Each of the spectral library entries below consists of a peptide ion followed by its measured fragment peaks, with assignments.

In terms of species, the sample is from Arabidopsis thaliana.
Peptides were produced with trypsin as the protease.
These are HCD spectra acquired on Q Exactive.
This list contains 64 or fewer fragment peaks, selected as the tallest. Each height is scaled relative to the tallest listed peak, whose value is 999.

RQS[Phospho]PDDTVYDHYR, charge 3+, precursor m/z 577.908
173.13: 64, 175.12: 160 y1, 218.15: 65, 226.25: 157, 238.12: 102 y3²⁺, 272.17: 48, 274.19: 580, 285.17: 190 b2
286.10: 76, 295.64: 54 y4²⁺, 297.19: 49, 338.18: 95 y2, 354.19: 234 b3-H3PO4, 377.17: 284 y5²⁺, 382.67: 59, 385.70: 63
391.68: 77 b7-H3PO4²⁺, 426.70: 87 y6²⁺, 431.66: 57 b7-H2O²⁺, 440.66: 101 b7²⁺, 451.24: 75, 452.16: 50 b3, 467.19: 35, 475.24: 333 y3
477.23: 132 y7²⁺, 486.27: 251, 511.73: 43, 519.24: 84, 519.74: 130, 528.25: 998, 529.29: 482, 534.74: 67 y8²⁺
539.25: 91, 542.24: 58, 545.25: 542 precursor-H3PO4³⁺, 545.96: 39, 551.25: 90, 566.27: 52, 568.74: 38, 570.23: 91
571.90: 207 precursor-H2O³⁺, 590.27: 376 y4, 623.33: 94, 640.78: 150 y10²⁺, 664.24: 100 b5, 681.30: 150 b6-H3PO4, 736.31: 40 y5-NH3, 753.33: 999 y5
759.39: 35, 761.37: 125, 764.33: 74, 770.39: 70, 779.27: 246 b6, 782.31: 190, 836.30: 42, 852.40: 193 y6
862.31: 325 b7-H2O, 880.32: 257 b7, 881.42: 52 b8-H3PO4, 935.36: 39, 953.45: 51 y7, 961.38: 92 b8-H2O, 979.39: 102 b8, 1068.47: 37 y8
Probability correct: 99%

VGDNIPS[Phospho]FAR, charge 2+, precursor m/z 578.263
129.10: 111 a2, 141.07: 57, 147.11: 70, 157.10: 214 b2, 159.08: 117, 175.12: 74 y1, 187.07: 179, 201.12: 66
226.25: 180, 230.08: 60, 238.12: 300, 258.11: 57, 286.14: 50, 287.10: 66 internal GDN, 341.15: 49, 386.17: 107 b4
400.18: 85 internal GDNI, 454.23: 141, 471.26: 134 a5, 482.22: 82 b5-NH3, 484.79: 164, 495.26: 77, 499.25: 157 b5, 505.91: 50
506.27: 49, 520.76: 49, 529.32: 65, 529.77: 455, 543.61: 50, 559.30: 999 y5-H3PO4, 576.63: 122, 614.33: 67
619.36: 52, 643.69: 50, 644.03: 47, 652.67: 75, 653.00: 65, 657.27: 202 y5, 676.35: 139, 676.68: 111
705.71: 68, 706.05: 58, 709.38: 84, 713.36: 50, 714.86: 48, 719.36: 83, 719.70: 71, 738.37: 255
738.70: 286, 758.37: 97, 765.92: 125, 786.43: 47 y7-H3PO4, 814.91: 93, 815.46: 87, 821.42: 330, 824.42: 92
864.45: 121, 883.49: 73, 892.45: 74, 922.41: 47, 958.47: 103 y9-H3PO4, 968.58: 50, 1014.02: 49, 1056.46: 62 y9
Probability correct: 99%